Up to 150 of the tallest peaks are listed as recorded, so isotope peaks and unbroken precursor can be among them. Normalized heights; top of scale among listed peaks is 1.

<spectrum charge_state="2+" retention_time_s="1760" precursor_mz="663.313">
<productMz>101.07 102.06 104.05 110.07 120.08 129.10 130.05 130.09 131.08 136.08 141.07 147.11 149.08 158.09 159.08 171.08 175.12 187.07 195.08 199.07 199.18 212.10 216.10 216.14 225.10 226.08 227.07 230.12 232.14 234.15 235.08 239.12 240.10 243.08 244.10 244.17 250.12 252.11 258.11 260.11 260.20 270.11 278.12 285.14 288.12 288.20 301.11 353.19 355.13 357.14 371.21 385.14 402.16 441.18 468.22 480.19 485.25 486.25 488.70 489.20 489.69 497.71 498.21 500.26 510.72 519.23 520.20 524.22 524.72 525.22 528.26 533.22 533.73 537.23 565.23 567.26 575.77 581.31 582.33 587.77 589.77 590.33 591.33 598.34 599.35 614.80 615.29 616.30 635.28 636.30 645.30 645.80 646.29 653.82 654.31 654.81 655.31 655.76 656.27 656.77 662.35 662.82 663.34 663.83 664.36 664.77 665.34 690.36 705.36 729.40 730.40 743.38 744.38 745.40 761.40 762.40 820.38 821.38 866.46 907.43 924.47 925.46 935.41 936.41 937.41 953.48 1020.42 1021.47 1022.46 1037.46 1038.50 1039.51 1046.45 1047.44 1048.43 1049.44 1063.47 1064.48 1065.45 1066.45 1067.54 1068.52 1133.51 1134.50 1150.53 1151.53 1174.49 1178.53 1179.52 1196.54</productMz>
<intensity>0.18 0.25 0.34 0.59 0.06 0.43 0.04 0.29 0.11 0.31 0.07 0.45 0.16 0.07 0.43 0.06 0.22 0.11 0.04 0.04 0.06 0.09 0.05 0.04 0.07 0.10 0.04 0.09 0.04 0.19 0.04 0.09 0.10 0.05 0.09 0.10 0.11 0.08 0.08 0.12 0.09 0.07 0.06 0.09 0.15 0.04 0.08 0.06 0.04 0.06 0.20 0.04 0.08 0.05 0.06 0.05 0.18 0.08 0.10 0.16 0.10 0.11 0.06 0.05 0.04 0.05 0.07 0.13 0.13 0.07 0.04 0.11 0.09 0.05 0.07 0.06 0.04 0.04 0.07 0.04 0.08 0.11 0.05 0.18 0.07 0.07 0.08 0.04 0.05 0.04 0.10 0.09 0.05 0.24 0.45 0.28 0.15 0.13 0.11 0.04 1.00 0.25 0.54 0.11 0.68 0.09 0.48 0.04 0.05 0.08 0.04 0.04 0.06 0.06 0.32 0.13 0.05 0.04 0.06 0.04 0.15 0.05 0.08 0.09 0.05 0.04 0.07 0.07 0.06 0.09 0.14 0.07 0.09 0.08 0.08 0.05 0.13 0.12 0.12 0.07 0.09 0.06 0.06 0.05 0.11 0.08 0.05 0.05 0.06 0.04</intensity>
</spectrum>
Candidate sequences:
  TGENYYLNHSK: 99%
Modified residues: none; Elemental formula: C58H84N16O20; Theoretical neutral mass: 1324.6048 Da; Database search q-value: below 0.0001; Protein match: Pantoate--beta-alanine ligase (PAN6, A0A1D8PS97); Taxon: Candida albicans; Observed mass: 1324.611 Da; Order taken from the database: T1-G2
Peak labels:
- E immonium, 102.06
- H immonium, 110.07
- y1-H2O, 129.10
- y1-NH3, 130.09
- a2, 131.08
- Y immonium, 136.08
- b2-H2O, 141.07
- y1, 147.11
- b2, 159.08
- y2-H2O, 216.14
- y2, 234.15
- b3-H2O, 270.11
- b3, 288.12
- internal GEN, 301.11
- y3-H2O, 353.19
- y3, 371.21
- b4-NH3, 385.14
- b4, 402.16
- internal NYY, 441.18
- y4-NH3, 468.22
- y4, 485.25
- y4 13C, 486.25
- internal YLNH, 528.26
- a5, 537.23
- b5, 565.23
- y9-NH3²⁺, 575.77
- y5-NH3, 581.31
- y5, 598.34
- precursor-H2O²⁺, 654.31
- precursor-H2O²⁺ 13C, 654.81
- precursor-H2O²⁺ 13C2, 655.31
- y6-H2O, 743.38
- y6-NH3, 744.38
- y6, 761.40
- y6 13C, 762.40
- y7-NH3, 907.43
- y7, 924.47
- y8-NH3, 1021.47
- y8, 1038.50
- y9-NH3, 1150.53
- y9-NH3 13C, 1151.53
- b10, 1179.52
Probable co-eluting peptide: MQQDDDSLTNR, 2+, precursor 661.79. Ions: y1 175.12, b2 260.11, y5 590.33, y6 705.36, y7 820.38, y8 935.41, y9 1063.47

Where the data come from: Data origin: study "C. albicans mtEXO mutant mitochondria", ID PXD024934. Sample source (organism): Candida albicans. The sample: material: isolated mitochondria; extract: FASP trypsin digest. The digestion used trypsin. Acquisition details: instrument LTQ Orbitrap Elite, fragmentation HCD.